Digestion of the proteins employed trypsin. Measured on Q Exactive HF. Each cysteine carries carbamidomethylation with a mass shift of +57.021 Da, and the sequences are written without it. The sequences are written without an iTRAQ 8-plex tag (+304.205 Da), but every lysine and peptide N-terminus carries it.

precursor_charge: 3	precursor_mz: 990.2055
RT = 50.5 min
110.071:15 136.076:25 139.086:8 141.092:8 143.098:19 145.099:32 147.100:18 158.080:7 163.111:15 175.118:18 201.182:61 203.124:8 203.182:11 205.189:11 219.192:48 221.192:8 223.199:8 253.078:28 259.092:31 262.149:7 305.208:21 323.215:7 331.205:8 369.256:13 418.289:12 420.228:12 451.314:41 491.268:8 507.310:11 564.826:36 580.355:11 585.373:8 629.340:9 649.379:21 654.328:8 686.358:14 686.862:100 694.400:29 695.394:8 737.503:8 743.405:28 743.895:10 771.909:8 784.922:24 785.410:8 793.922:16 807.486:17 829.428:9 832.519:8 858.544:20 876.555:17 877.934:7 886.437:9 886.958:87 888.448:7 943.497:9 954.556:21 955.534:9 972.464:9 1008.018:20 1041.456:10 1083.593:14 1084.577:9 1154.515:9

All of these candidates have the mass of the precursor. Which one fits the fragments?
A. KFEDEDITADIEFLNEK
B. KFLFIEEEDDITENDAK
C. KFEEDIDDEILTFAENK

The peptide is KFEDEDITADIEFLNEK (A).

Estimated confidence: 99%
Fragment ions:
tag ion: 305.208
b1^2: 369.256
y1: 451.314
b3^2: 507.310
b4^2: 564.826
y2: 580.355
b5^2: 629.340
b6^2: 686.862
y3: 694.400
b1: 737.503
b7^2: 743.405
b8-18^2: 784.922
b8-17^2: 785.410
b8^2: 793.922
y4: 807.486
b9^2: 829.428
b10-18^2: 877.934
b10^2: 886.958
b11^2: 943.497
y5: 954.556
b12^2: 1008.018
y6: 1083.593